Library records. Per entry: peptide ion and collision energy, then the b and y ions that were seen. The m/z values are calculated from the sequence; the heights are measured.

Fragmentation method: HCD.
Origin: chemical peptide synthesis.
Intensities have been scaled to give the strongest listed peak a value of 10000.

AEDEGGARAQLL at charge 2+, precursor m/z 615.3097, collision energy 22
132.102 | 600 y_1
201.087 | 3501 b_2
245.186 | 4299 y_2
316.114 | 2200 b_3
373.245 | 500 y_3
444.282 | 500 y_4
445.157 | 1899 b_4
493.220 | 4099 b_10^2
502.178 | 600 b_5
515.270 | 1400 y_10^2
549.762 | 10000 b_11^2
559.199 | 300 b_6
579.791 | 500 y_11^2
600.383 | 1100 y_5
630.237 | 400 b_7
671.420 | 600 y_6
728.441 | 1300 y_7
785.463 | 3701 y_8
786.338 | 800 b_8
857.375 | 700 b_9
914.505 | 1000 y_9
985.433 | 3799 b_10
1029.532 | 2900 y_10
1098.517 | 600 b_11

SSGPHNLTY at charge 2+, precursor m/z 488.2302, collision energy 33
175.071 | 1400 b_2
182.081 | 10000 y_1
283.129 | 2800 y_2
290.627 | 300 b_6^2
347.169 | 400 b_7^2
397.693 | 500 b_8^2
466.204 | 900 b_5
580.247 | 3000 b_6
647.315 | 500 y_5
693.331 | 5400 b_7
794.379 | 2900 b_8
801.389 | 500 y_7

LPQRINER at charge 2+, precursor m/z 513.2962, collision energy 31
175.119 | 10000 y_1
211.144 | 370 b_2
304.162 | 370 y_2
344.198 | 370 y_5^2
408.228 | 1111 y_6^2
418.204 | 555 y_3
456.754 | 5557 y_7^2
495.304 | 1296 b_4
531.289 | 2407 y_4
608.388 | 370 b_5
722.431 | 555 b_6
851.473 | 8887 b_7

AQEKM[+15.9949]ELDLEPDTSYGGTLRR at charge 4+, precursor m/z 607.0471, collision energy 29
175.119 | 200 y_1
200.103 | 500 b_2
329.146 | 100 b_3
367.163 | 100 b_6^2
408.211 | 2100 y_11^3
411.733 | 100 y_7^2
455.249 | 300 y_8^2
481.218 | 800 b_8^2
505.773 | 2100 y_9^2
537.760 | 200 b_9^2
563.286 | 800 y_10^2
611.812 | 10000 y_11^2
676.334 | 1200 y_12^2
732.876 | 1000 y_13^2
742.695 | 100 y_19^3
790.389 | 1300 y_14^2
846.403 | 300 b_7
846.931 | 100 y_15^2
961.430 | 1100 b_8
1074.514 | 300 b_9
1203.556 | 200 b_10

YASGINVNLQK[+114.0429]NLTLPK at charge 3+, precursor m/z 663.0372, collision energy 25
147.113 | 300 y_1
235.108 | 6201 b_2
244.166 | 5698 y_2
322.140 | 800 b_3
357.250 | 1200 y_3
379.161 | 300 b_4
458.297 | 800 y_4
492.245 | 300 b_5
528.314 | 300 y_8^2
571.381 | 400 y_5
584.856 | 300 y_9^2
606.288 | 300 b_6
641.878 | 500 y_10^2
685.424 | 1100 y_6
691.412 | 500 y_11^2
705.357 | 300 b_7
748.433 | 2000 y_12^2
804.975 | 700 y_13^2
819.400 | 300 b_8
833.486 | 1801 y_14^2
877.002 | 10000 y_15^2
912.521 | 2300 y_16^2
927.562 | 1200 y_7
1055.621 | 1100 y_8
1168.705 | 500 y_9
1282.748 | 1100 y_10

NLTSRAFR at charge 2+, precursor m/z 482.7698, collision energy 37
175.119 | 10000 y_1
228.134 | 3999 b_2
275.166 | 444 y_4^2
318.682 | 889 y_5^2
322.187 | 1555 y_2
329.182 | 889 b_3
369.206 | 1555 y_6^2
393.224 | 3777 y_3
425.748 | 1777 y_7^2
572.315 | 1555 b_5
636.358 | 667 y_5
643.352 | 1111 b_6
737.405 | 1777 y_6
790.421 | 2000 b_7